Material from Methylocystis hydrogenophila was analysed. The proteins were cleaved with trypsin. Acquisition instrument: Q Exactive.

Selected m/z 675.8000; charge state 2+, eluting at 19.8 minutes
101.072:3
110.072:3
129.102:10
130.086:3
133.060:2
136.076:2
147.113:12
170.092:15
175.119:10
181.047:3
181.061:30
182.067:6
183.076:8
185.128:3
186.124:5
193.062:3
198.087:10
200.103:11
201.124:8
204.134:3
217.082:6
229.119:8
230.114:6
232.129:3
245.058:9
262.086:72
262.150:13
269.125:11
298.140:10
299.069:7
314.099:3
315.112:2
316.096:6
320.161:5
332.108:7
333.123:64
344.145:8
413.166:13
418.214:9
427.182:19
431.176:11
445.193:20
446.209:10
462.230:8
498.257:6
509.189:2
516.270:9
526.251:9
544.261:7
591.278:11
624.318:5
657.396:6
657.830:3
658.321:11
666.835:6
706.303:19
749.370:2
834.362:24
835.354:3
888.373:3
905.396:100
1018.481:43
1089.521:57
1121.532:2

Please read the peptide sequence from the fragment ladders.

Precursor neutral mass is 1349.585 Da (m/z 675.8000, charge state 2+).

y-ion series, C-terminus onward, starting at 19.018 (water plus a proton):
y1 175.119: +156.101 = R
y2 262.150: +87.031 = S
y4 462.230: +200.080 = possibly A + E
y5 591.278: +129.048 = E
y6 706.303: +115.025 = D
y7 834.362: +128.059 = Q
y8 905.396: +71.034 = A
y9 1018.481: +113.085 = L/I
y10 1089.521: +71.040 = A
Spacing between the final y ion and MH+: 261.07 = possibly C(+57.02) + T, or M(+15.99) + N

b series from the N-terminal end, starting value H+ (1.007):
b2 262.086: +261.079 = possibly C(+57.02) + T, or M(+15.99) + N
b3 333.123: +71.037 = A
b4 446.209: +113.086 = L/I

Reading, N- to C-terminus: [261.079]ALAQDE[200.080]SR (unresolved stretches are given as masses). I and L are not distinguished.

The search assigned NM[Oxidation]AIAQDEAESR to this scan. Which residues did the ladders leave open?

Gap 261.079 -> NM[Oxidation] (261.078)
Gap 200.080 -> AE (200.080)
Calculated mass 1349.588 Da; observed 1349.585 Da.

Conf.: high
Ions assigned:
| m/z | ion |
|---|---|
| 905.40 | y8+ |
| 262.09 | b2+ |
| 333.12 | b3+ |
| 1089.52 | y10+ |
| 1018.48 | y9+ |
| 834.36 | y7+ |
| 706.30 | y6+ |
| 262.15 | y2+ |
| 200.10 | int(AQ) |
| 269.13 | b3-CH4SO+ |
| 591.28 | y5+ |
| 446.21 | b4+ |
| 175.12 | y1+ |
| 198.09 | b2-CH4SO+ |
| 245.06 | b2-NH3+ |
| 418.21 | a4+ |
| 462.23 | y4+ |
| 217.08 | int(ES) |
| 316.10 | b3-NH3+ |
| 101.07 | Q immonium |
| 185.13 | int(AI) |
| 888.37 | y8-NH3+ |
| 315.11 | b3-H2O+ |